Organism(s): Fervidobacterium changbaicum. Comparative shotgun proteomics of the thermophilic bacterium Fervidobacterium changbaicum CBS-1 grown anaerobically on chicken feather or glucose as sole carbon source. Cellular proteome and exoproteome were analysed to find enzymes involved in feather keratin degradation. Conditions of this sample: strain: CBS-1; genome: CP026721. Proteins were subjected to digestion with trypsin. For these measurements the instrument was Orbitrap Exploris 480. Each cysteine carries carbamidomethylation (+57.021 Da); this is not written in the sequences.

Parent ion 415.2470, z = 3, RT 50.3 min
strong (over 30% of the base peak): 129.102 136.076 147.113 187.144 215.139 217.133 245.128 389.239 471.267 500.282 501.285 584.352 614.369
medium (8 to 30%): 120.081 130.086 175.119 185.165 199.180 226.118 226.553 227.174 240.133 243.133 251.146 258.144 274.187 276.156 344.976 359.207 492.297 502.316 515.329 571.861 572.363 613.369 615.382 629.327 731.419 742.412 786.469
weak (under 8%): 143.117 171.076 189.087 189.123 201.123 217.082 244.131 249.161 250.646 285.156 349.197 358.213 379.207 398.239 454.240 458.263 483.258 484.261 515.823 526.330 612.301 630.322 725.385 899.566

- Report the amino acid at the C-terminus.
  Lysine, symbol K.

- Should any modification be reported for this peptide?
  No modification to report.

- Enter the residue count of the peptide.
  Its length is 11 residues.

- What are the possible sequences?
  #1 TDKIGNLILEK (prob. 0.99)

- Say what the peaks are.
  y1-H2O at 129.102; y1-NH3 at 130.086; y1 at 147.113; a2 at 189.087; b2 at 217.082; b5++ at 258.144; y2 at 276.156; y3 at 389.239; b4 at 458.263; y4 at 502.316; b6-NH3 at 612.301; b6 at 629.327; b7-NH3 at 725.385; b7 at 742.412; y7 at 786.469; y8 at 899.566

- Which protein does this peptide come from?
  M42 family peptidase (CBS1_01645, A0ABX5QQC6), residues 41 to 51.

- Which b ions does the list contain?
  b2, b4, b5, b6 and b7.

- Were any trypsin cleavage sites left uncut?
  1 missed, following K3.

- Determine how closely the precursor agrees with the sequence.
  The m/z calculates to 415.2467, so the error is +0.7 ppm.